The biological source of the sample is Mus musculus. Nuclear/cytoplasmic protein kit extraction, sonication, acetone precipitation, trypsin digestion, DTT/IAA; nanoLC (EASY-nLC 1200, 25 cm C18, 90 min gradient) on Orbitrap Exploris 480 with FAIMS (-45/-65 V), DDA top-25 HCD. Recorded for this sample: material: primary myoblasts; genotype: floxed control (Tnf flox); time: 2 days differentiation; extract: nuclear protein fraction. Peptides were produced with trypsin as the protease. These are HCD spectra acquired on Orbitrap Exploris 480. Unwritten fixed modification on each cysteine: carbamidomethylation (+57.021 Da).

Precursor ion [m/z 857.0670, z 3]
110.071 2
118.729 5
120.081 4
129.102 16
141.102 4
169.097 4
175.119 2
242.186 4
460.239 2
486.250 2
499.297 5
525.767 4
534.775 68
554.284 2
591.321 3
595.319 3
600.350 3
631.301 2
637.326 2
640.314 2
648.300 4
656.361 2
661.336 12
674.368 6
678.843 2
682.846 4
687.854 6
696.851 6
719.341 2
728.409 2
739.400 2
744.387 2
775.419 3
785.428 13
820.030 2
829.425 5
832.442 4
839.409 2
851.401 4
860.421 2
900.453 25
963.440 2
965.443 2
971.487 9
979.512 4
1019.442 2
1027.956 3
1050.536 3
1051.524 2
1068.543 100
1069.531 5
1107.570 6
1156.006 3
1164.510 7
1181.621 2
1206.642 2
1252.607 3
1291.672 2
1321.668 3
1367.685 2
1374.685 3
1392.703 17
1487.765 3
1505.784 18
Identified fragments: 175.119 y1, 965.443 y7, 1252.607 y10, 963.440 y15^2+, 1027.956 y16^2+, 1164.510 y18^2+, 242.186 b2, 460.239 b7^2+, 1019.442 y16-17^2+, 1156.006 y18-17^2+, 851.401 prec-17^3+, 110.071 immonium H, 120.081 immonium F
Leading candidate: LKSWEFQTCHSTVDYTTFYR (confidence 0.90)
PTMs: only the fixed ones | Elemental formula: C117H165N29O35S | Calculated monoisotopic mass: 2568.1744 Da | Precursor error: +1.9 ppm | Backbone bonds with an ion: 7 of 19 | Order taken from the database: L1-K2, S3-W4, F6-Q7, T8-H10, S11-V13, D14-Y19